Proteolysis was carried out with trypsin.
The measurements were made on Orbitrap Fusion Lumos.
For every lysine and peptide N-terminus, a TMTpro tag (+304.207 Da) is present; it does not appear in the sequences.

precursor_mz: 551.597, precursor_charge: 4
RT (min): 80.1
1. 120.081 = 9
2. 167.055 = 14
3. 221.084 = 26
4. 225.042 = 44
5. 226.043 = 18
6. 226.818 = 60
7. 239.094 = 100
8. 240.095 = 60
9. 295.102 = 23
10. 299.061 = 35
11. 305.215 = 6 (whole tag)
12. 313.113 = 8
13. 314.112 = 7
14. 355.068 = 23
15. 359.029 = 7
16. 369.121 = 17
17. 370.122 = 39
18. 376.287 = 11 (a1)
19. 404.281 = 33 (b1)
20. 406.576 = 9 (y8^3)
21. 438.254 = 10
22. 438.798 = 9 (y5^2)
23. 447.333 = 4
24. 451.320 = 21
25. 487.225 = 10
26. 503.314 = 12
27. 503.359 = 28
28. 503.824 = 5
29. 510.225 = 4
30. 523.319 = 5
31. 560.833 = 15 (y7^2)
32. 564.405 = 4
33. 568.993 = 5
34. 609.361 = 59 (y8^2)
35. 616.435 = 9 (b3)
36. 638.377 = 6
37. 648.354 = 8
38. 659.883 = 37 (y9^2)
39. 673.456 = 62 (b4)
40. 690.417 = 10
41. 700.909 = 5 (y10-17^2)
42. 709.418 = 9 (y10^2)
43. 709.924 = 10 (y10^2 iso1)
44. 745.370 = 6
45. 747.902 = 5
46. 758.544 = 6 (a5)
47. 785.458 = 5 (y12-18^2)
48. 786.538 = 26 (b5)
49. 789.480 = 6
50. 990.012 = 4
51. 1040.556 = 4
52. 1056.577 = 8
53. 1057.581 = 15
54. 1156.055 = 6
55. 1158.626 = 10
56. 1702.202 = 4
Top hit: VVLGLVTPDEGVIKR
Match probability: 99%
Could also be: none
Modifications: only the fixed ones
Calculated mass: 2202.3597 Da
Cleavages seen: 8 of 14
Neutral mass: 2202.359 Da